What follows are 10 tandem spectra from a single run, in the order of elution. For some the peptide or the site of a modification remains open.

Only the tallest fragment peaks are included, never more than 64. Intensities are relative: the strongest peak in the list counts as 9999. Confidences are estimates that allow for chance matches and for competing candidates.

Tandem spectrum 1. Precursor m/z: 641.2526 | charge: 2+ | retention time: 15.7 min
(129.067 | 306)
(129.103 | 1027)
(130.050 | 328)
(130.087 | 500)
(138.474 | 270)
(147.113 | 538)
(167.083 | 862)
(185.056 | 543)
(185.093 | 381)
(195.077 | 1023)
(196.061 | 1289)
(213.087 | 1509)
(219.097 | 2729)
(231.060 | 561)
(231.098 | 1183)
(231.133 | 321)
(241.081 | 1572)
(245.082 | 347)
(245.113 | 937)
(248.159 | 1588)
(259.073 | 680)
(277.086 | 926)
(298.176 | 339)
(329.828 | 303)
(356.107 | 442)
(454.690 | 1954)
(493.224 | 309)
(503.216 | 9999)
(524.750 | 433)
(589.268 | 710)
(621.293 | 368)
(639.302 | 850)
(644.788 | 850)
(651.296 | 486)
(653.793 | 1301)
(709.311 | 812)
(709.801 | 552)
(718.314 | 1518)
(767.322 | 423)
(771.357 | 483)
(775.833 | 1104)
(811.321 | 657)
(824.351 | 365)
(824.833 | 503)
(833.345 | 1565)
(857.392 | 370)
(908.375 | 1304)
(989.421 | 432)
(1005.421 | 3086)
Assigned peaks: 213.087 -> b2-CH4SO, 259.073 -> b2-H2O, 277.086 -> b2, 454.690 -> y8^2, 493.224 -> y4, 503.216 -> y9^2, 651.296 -> y6, 811.321 -> y7, 908.375 -> y8, 1005.421 -> y9
Sequences that fit: {"EM[+15.9949]PPC[+57.0215]GTSAC[+57.0215]R": "confident, 99%"}

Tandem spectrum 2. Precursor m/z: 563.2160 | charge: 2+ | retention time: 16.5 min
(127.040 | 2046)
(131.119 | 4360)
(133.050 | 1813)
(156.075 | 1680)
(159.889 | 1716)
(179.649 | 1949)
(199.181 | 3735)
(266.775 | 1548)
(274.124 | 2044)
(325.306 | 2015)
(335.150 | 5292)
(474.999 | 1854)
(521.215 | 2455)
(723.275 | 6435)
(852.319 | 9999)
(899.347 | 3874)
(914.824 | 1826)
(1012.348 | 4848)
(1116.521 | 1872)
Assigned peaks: 274.124 -> b2, 335.150 -> y2, 521.215 -> y4, 723.275 -> y6, 852.319 -> y7, 1012.348 -> y8
Sequences that fit: {"LC[+57.0215]ESDADC[+57.0215]R": "confident, 99%"}

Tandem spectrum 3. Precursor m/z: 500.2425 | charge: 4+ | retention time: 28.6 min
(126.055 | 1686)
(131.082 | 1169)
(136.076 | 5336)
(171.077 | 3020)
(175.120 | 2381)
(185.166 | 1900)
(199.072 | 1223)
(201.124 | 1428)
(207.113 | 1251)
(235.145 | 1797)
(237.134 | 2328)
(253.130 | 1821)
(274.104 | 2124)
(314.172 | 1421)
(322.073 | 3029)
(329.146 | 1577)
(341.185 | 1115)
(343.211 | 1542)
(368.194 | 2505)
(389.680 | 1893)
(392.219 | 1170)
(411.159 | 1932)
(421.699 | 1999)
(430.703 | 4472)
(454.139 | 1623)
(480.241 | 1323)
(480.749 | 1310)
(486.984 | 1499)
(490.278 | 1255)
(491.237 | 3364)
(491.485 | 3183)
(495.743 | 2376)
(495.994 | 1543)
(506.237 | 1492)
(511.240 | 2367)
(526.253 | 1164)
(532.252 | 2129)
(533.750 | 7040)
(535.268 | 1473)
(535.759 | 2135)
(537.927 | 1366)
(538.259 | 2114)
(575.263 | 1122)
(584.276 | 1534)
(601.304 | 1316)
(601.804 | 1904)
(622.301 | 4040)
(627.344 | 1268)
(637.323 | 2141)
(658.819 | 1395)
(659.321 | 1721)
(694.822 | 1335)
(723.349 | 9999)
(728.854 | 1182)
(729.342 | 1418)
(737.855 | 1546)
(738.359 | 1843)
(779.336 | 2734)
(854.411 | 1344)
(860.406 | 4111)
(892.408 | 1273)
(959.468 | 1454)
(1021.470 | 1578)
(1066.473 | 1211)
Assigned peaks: 175.120 -> y1, 199.072 -> b2-NH3, 201.124 -> internal TV, 237.134 -> internal VH, 253.130 -> b5-H2O^2, 274.104 -> internal SAD, 368.194 -> b4-H2O, 389.680 -> b8-H2O^2, 421.699 -> y7-H2O^2, 430.703 -> y7^2, 480.241 -> y8^2, 495.743 -> prec-NH3^4, 495.994 -> prec-NH3^4+i, 506.237 -> b5-NH3, 511.240 -> b10-NH3^2, 535.268 -> y4, 535.759 -> y9-H2O^2, 537.927 -> y14^3, 538.259 -> y14^3+i, 575.263 -> b16^3, 601.304 -> y10^2, 601.804 -> y10^2+i, 622.301 -> y5, 658.819 -> y11^2, 659.321 -> y11^2+i, 723.349 -> y6, 728.854 -> y13-H2O^2, 729.342 -> y13-NH3^2, 737.855 -> y13^2, 738.359 -> y13^2+i, 779.336 -> b8-NH3, 860.406 -> y7, 959.468 -> y8, 1021.470 -> b10-NH3
Sequences that fit: {"QSAVHSADLEVHTSC[+57.0215]TVR selected as M+1": "confident, 98%"}
Organism: Aspergillus oryzae

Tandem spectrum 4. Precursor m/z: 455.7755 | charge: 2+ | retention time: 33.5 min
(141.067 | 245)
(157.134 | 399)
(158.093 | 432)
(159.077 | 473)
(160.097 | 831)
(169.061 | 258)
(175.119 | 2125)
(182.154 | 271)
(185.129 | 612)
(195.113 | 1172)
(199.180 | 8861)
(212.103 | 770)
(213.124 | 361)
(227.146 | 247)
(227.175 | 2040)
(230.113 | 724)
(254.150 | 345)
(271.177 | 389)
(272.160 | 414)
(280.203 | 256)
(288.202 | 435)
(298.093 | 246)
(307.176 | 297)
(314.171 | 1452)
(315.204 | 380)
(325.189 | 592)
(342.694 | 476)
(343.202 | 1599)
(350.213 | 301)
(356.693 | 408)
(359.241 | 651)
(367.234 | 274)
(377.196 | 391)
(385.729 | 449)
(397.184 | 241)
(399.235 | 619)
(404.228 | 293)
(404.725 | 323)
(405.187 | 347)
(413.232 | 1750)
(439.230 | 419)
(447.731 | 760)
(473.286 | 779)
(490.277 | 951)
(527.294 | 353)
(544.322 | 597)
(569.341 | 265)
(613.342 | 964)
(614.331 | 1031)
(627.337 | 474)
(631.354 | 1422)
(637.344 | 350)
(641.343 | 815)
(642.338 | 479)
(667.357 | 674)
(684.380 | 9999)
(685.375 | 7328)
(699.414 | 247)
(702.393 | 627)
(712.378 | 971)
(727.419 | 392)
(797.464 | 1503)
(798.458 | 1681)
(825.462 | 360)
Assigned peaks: 141.067 -> internal AS[-18.0106], 157.134 -> internal IA-CO, 158.093 -> y1-NH3, 175.119 -> y1, 185.129 -> internal IA, 199.180 -> a2, 212.103 -> internal AS[-18.0106]A, 227.175 -> b2, 254.150 -> internal IAS[-18.0106], 271.177 -> y2-NH3, 280.203 -> b3-H2O, 288.202 -> y2, 307.176 -> y6^2, 325.189 -> internal IAS[-18.0106]A, 342.694 -> y7^2, 359.241 -> y3, 367.234 -> b4, 399.235 -> y8^2, 473.286 -> y4, 527.294 -> y5-NH3, 544.322 -> y5, 613.342 -> y6, 667.357 -> y7-NH3, 684.380 -> y7, 797.464 -> y8
Sequences that fit: {"LIAS[-18.0106]ANAIR": "doubtful, 35%"}

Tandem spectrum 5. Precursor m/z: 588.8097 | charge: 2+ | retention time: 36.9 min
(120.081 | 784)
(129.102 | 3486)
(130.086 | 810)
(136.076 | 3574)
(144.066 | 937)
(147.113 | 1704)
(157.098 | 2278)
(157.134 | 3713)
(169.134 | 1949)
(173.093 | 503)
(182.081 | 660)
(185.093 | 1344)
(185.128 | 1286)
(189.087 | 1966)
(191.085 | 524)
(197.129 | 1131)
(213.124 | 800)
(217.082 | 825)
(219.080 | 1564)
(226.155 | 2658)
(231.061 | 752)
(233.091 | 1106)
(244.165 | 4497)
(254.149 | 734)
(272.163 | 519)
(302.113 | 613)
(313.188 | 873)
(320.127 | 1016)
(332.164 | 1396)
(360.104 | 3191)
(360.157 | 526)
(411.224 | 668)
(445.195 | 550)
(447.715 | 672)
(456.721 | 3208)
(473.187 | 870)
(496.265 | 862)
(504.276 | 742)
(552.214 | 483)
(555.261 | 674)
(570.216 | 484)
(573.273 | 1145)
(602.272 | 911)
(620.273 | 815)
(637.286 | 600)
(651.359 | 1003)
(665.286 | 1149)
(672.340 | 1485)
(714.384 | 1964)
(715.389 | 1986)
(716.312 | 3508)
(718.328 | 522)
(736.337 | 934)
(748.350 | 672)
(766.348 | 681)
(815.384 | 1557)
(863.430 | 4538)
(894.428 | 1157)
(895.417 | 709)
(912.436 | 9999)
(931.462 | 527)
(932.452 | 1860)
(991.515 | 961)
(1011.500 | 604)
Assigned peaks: 120.081 -> imm(F), 129.102 -> y1-H2O, 130.086 -> y1-NH3, 136.076 -> imm(Y), 147.113 -> y1, 157.098 -> a2, 185.093 -> b2, 226.155 -> y2-H2O, 244.165 -> y2, 313.188 -> b3, 360.157 -> internal PDF, 496.265 -> y8^2, 504.276 -> y4, 620.273 -> internal PDFPY, 651.359 -> y5, 672.340 -> b6, 863.430 -> y7, 932.452 -> b8, 991.515 -> y8, 1011.500 -> b9-H2O
Sequences that fit: {"SPKPDFPYPK selected as M+1": "confident, 99%"}
Organism: Aspergillus oryzae

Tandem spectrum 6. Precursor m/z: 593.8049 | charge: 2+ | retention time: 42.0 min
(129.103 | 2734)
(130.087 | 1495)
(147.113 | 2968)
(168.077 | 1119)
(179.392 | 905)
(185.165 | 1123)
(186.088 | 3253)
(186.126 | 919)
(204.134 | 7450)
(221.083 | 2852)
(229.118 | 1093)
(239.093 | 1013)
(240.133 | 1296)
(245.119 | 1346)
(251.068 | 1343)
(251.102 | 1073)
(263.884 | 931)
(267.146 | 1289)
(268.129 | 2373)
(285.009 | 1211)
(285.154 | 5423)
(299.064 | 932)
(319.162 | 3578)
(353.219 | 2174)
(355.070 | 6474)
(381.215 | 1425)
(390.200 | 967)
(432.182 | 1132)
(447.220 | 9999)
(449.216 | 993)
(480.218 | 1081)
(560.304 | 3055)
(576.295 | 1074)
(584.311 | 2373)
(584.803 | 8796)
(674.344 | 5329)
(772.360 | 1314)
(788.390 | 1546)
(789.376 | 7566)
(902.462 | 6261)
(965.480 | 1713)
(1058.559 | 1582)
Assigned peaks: 129.103 -> y1-H2O, 130.087 -> y1-NH3, 147.113 -> y1, 168.077 -> b2-H2O, 186.088 -> b2, 186.126 -> y2-H2O, 204.134 -> y2, 229.118 -> internal LN[+0.9840], 267.146 -> b3-H2O, 268.129 -> b3-NH3, 285.154 -> b3, 319.162 -> y3, 381.215 -> b4-NH3, 390.200 -> y4, 447.220 -> y5, 560.304 -> y6, 584.803 -> prec-H2O^2, 674.344 -> y7, 772.360 -> y8-NH3, 789.376 -> y8, 902.462 -> y9, 965.480 -> b10-H2O, 1058.559 -> y11
Sequences that fit: {"QGVLN[+0.9840]NIGADGK": "fairly confident, 95%", "QGVLNN[+0.9840]IGADGK": "doubtful, 5%"}
The fragments leave the site open.
Organism: Aspergillus oryzae

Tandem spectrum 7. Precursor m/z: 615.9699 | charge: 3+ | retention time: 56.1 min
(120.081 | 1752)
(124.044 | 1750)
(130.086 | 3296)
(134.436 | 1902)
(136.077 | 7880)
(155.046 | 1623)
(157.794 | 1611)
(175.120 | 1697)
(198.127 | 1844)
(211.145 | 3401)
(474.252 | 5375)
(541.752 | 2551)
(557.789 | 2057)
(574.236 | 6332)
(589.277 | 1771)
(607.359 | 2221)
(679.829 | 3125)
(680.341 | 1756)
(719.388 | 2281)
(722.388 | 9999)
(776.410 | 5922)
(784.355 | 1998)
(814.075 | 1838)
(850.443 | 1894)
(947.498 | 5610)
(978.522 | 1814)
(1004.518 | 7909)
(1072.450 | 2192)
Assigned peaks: 136.077 -> imm(Y), 175.120 -> y1, 211.145 -> internal LP, 474.252 -> y8^2, 574.236 -> b5, 607.359 -> y5, 722.388 -> y6, 850.443 -> y7, 947.498 -> y8
Sequences that fit: {"C[+57.0215]EGNLPINPQDGVYIR selected as M+1": "fairly confident, 90%"}
Organism: Aspergillus oryzae

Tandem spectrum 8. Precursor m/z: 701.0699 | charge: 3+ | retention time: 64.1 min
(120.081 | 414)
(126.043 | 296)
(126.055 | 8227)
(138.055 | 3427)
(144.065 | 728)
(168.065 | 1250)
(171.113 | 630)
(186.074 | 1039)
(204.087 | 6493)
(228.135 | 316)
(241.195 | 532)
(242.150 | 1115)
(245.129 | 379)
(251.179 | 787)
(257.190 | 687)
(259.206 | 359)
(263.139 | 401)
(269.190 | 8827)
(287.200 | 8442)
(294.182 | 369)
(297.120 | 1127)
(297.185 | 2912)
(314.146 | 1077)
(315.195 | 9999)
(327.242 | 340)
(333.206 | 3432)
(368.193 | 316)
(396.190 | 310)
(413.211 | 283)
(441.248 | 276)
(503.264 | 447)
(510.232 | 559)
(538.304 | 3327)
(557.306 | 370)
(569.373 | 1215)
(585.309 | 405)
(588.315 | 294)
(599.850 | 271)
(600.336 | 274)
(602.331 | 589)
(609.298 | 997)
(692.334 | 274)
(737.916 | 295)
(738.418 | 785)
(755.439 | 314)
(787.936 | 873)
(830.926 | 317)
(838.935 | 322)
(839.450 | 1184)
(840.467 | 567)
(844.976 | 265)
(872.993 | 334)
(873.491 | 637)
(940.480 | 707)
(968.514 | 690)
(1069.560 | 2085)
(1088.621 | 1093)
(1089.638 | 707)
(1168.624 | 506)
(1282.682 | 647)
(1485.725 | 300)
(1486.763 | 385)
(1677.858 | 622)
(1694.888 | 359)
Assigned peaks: 171.113 -> b2, 242.150 -> b3, 569.373 -> y5, 600.336 -> y11-NH3^2, 738.418 -> y7-NH3, 755.439 -> y7, 787.936 -> y15^2, 872.993 -> y17^2, 873.491 -> y17^2+i, 1088.621 -> y10
Sequences that fit: {"LGALGITASVQPVHADPAILR selected as M+2": "leaning, 65%"}

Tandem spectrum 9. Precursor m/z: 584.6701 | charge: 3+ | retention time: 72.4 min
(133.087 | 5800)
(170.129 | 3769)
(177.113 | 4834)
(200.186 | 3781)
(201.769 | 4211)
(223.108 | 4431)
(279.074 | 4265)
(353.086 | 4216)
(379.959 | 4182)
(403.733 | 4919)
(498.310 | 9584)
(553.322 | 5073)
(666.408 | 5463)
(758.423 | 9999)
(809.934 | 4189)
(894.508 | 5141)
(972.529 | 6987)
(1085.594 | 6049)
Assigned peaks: 498.310 -> b4, 553.322 -> y4, 666.408 -> y5, 758.423 -> b6, 894.508 -> y7, 972.529 -> b8, 1085.594 -> b9
Sequences that fit: {"RLDLPYVDLLQIHR selected as M+1": "fairly confident, 90%"}
Organism: Aspergillus oryzae

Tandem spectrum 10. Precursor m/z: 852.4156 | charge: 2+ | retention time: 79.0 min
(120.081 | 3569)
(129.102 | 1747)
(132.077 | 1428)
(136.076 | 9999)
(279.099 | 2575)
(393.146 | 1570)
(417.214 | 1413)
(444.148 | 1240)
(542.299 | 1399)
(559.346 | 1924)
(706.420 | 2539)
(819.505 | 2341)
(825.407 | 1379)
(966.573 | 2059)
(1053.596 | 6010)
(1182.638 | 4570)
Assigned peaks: 120.081 -> imm(F), 129.102 -> y1-H2O, 136.076 -> imm(Y), 279.099 -> b2, 393.146 -> b3, 559.346 -> y5, 706.420 -> y6, 819.505 -> y7, 966.573 -> y8, 1053.596 -> y9, 1182.638 -> y10
Sequences that fit: {"YDNQESFLFAEVLK selected as M+1": "fairly confident, 90%", "YDNQ[+0.9840]ESFLFAEVLK": "doubtful, 5%"}
The 1 Da shift has two readings: isotope or deamidation.
Organism: Aspergillus oryzae

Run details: The study's record names Lathyrus oleraceus and Aspergillus oryzae RIB40. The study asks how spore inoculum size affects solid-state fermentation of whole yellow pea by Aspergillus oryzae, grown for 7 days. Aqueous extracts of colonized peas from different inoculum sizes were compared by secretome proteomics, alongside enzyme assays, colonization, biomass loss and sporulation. Sample conditions: material: aqueous extract of colonized pea; time: 7 days; medium: whole yellow pea (solid-state fermentation). The peptides come from proteins digested with trypsin. The measurements were made on Orbitrap Exploris 480.